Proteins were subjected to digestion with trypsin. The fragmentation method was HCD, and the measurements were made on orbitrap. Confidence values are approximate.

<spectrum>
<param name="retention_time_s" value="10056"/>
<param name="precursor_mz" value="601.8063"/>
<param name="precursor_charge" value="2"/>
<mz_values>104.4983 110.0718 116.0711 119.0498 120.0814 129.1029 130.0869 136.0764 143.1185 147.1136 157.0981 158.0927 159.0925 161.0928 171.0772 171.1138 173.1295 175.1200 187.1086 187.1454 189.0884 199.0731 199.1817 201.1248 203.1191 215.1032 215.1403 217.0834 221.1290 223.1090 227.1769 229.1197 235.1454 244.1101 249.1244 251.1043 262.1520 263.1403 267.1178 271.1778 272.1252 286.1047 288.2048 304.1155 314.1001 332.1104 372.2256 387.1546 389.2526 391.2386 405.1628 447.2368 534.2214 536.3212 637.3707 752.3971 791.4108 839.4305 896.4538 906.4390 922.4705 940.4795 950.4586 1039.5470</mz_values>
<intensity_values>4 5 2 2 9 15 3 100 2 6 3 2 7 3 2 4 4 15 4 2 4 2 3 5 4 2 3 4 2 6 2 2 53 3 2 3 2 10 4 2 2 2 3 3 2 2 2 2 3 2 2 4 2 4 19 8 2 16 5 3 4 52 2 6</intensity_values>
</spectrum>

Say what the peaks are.
136.0764  immonium Y
235.1454  a2
940.4795  y8
637.3707  y5
839.4305  y7
175.1200  y1
263.1403  b2
120.0814  immonium F
752.3971  y6
1039.5470  y9
201.1248  VT internal
173.1295  VT-CO internal
536.3212  y4
922.4705  y8-H2O
189.0884  TS internal
217.0834  DT internal
161.0928  TS-CO internal
304.1155  TSD internal
389.2526  y3
215.1403  TL internal
288.2048  y2
187.1454  TL-CO internal
372.2256  y3-NH3
286.1047  TSD-H2O internal
171.0772  TS-H2O internal
271.1778  y2-NH3
405.1628  TSDT internal
199.0731  DT-H2O internal
158.0927  y1-NH3
249.1244  TF internal
221.1290  TF-CO internal

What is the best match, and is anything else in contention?
YVTSDTFTLR
How sure: 99%

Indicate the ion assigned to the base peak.
The annotation at m/z 136.0764 is immonium Y, which stands for the immonium ion of tyrosine.

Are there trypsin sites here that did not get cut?
Count: 0.